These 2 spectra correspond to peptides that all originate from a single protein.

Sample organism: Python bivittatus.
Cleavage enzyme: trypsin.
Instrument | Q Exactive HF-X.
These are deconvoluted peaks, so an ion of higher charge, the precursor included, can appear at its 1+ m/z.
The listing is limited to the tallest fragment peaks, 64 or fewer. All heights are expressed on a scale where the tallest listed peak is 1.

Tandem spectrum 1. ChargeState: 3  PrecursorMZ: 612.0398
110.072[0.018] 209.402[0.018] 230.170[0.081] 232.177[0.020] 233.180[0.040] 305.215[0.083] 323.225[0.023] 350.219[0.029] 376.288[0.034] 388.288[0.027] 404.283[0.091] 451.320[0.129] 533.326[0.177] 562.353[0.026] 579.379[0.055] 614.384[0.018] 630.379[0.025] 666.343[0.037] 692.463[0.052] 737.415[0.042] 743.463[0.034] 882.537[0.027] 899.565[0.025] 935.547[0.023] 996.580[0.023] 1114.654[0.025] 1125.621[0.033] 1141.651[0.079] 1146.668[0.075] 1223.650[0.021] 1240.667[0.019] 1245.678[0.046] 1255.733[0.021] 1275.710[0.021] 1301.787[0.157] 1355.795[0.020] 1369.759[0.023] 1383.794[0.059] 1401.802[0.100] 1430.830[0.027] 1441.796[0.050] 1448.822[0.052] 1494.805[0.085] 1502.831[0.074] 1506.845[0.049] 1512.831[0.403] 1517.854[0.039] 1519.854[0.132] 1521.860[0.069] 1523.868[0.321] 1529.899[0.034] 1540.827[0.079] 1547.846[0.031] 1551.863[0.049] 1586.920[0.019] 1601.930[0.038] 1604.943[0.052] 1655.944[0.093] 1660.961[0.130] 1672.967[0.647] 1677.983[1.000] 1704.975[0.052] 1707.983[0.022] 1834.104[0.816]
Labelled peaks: 451.320 (y1 +K[+304.2071]), 579.379 (y2 +Q), 692.463 (y3 +L), 935.547 (y5 +NE), 1301.787 (y8 +PLR), 1430.830 (y9 +E), 404.283 (b1 +[+304.2071]-V), 533.326 (b2 +E), 630.379 (b3 +P), 743.463 (b4 +L), 899.565 (b5 +R), 1255.733 (b8 +NEL), 1383.794 (b9 +Q), 562.353 (y2-NH3), 882.537 (b5-NH3), 996.580 (b6-NH3), 1125.621 (b7-NH3), 376.288 (a1), 1355.795 (a9), 1834.104 (precursor), 305.215 (cleaved tag)
Rank 1: [+304.2071]-VEPLRNELQK[+304.2071]
Estimated probability: 99%

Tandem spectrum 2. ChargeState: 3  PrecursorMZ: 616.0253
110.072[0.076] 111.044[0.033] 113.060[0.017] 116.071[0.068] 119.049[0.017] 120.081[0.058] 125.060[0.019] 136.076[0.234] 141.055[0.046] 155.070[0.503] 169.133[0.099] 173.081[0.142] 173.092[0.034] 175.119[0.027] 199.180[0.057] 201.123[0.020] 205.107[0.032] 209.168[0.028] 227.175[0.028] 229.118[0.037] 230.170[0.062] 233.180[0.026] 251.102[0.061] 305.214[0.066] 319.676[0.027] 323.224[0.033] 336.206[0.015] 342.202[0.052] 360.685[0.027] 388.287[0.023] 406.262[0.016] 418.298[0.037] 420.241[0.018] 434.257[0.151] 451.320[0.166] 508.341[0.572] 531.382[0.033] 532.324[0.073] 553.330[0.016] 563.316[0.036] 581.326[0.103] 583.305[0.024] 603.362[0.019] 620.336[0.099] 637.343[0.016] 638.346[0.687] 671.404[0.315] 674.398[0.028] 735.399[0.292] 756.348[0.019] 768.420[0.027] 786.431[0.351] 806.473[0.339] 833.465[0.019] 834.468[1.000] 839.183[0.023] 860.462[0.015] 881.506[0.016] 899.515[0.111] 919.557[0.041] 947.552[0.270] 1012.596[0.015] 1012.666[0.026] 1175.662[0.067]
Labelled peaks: 451.320 (y1 +K[+304.2071]), 508.341 (y2 +G), 671.404 (y3 +Y), 336.206 (y3(2+)), 786.431 (y4 +D), 899.515 (y5 +I), 1012.596 (y6 +I), 434.257 (b1 +[+304.2071]-E), 581.326 (b2 +F), 638.346 (b3 +G), 735.399 (b4 +P), 834.468 (b5 +V), 947.552 (b6 +I), 1175.662 (b8 +ID), 768.420 (y4-H2O), 881.506 (y5-H2O), 563.316 (b2-H2O), 620.336 (b3-H2O), 406.262 (a1), 553.330 (a2), 806.473 (a5), 919.557 (a6), 199.180 (internal II-CO), 201.123 (internal ID-CO), 227.175 (internal II), 229.118 (internal ID), 342.202 (internal IID), 120.081 (imm F), 136.076 (imm Y), 305.214 (cleaved tag)
Rank 1: [+304.2071]-EFGPVIIDYGK[+304.2071]
Estimated probability: 99%

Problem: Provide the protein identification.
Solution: Dynein heavy chain, cytosolic (DYNC1H1, A0A9F3QUA9).